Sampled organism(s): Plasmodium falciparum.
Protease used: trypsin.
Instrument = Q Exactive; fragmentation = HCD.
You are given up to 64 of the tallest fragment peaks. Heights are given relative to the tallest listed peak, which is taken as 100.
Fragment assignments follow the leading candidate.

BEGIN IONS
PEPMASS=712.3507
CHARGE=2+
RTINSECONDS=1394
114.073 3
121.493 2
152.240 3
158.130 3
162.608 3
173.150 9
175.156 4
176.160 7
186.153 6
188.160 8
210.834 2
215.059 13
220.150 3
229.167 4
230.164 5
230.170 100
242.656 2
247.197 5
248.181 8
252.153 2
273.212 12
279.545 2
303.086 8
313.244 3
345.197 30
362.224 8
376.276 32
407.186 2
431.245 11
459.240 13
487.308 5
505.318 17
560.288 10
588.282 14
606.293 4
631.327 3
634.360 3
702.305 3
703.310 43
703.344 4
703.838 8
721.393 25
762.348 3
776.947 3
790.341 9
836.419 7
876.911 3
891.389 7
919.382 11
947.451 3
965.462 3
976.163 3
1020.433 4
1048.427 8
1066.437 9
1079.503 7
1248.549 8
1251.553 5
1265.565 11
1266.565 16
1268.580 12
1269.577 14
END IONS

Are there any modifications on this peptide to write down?
Yes. The peptide carries the following: a TMT 6/10/11-plex tag on the N-terminus, deamidation on N4 and a TMT 6/10/11-plex tag on K8.

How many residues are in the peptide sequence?
8 residues long.

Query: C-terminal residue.
Residue: lysine (K).

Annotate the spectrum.
376.28 y1 +K[TMT6plex]
505.32 y2 +E
634.36 y3 +E
721.39 y4 +S
836.42 y5 +N[Deamidated]
965.46 y6 +E
1079.50 y7 +N
345.20 b1 +[TMT6plex]-D
459.24 b2 +N
588.28 b3 +E
703.31 b4 +N[Deamidated]
790.34 b5 +S
919.38 b6 +E
1048.43 b7 +E
487.31 y2-H2O
947.45 y6-H2O
431.25 a2
560.29 a3
762.35 a5
891.39 a6
1020.43 a7
703.34 parent-H2O++
703.84 parent-NH3++
230.17 cleaved tag

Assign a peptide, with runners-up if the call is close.
1. [TMT6plex]-DNEN[Deamidated]SEEK[TMT6plex], 99%

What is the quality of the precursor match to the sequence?
-0.8 ppm, based on a calculated m/z of 712.3513.

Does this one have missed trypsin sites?
The peptide contains none.

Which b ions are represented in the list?
b1, b2, b3, b4, b5, b6 and b7.